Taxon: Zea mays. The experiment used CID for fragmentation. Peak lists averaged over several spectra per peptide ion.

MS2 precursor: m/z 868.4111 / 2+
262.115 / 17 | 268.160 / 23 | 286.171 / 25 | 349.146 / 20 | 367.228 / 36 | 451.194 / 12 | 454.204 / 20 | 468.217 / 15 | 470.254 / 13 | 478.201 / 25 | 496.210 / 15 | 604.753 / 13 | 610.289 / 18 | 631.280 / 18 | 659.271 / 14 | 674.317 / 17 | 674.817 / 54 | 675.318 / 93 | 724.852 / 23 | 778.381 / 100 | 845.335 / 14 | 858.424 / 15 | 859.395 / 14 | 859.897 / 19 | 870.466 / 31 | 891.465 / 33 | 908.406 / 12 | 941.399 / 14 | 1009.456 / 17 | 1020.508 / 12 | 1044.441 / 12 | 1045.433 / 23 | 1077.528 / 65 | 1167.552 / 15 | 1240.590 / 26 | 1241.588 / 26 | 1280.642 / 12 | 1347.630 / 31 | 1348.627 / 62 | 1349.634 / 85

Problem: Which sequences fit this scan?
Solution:
  FNSFYGELPAGVFC(cam)K: confident, 99%

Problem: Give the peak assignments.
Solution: 454.204 (y3), 610.289 (y5), 778.381 (y7), 891.465 (y8), 1020.508 (y9), 1077.528 (y10), 1240.590 (y11), 262.115 (b2), 349.146 (b3), 496.210 (b4), 659.271 (b5), 845.335 (b7), 478.201 (b4-H2O), 941.399 (b8-NH3), 468.217 (a4), 631.280 (a5), 859.395 (precursor-H2O(2+)), 859.897 (precursor-NH3(2+)), 1241.588 (y11 isotope)